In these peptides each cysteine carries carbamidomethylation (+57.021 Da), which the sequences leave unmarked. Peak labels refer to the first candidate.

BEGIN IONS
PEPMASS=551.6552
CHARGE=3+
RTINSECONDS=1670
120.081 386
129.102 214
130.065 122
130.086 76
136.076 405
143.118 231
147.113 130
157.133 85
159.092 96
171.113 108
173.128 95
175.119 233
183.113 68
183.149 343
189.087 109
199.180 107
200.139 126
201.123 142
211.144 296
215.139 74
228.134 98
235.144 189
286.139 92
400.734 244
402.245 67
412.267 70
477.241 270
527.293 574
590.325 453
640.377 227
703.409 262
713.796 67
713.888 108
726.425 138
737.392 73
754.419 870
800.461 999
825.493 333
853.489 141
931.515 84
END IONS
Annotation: 175.12: y1, 183.15: internal-PL-CO, 200.14: internal-LN-CO, 211.14: internal-PL, 215.14: internal-IT, 228.13: internal-LN, 400.73: y7^2, 412.27: b4, 477.24: y4, 527.29: b5, 590.33: y5, 640.38: b6, 703.41: y6, 726.43: a7, 737.39: b7-NH3, 754.42: b7, 800.46: y7, 825.49: a8, 853.49: b8
Leading candidate: RAAIDLNVPLITNSR (99%)
Elemental formula: C71H125N23O22 | Calculated monoisotopic mass: 1651.9370 Da | Mass error: +4.1 ppm | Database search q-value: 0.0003

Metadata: The peptides come from proteins digested with trypsin. Fragment spectra were generated by HCD and measured on Q Exactive.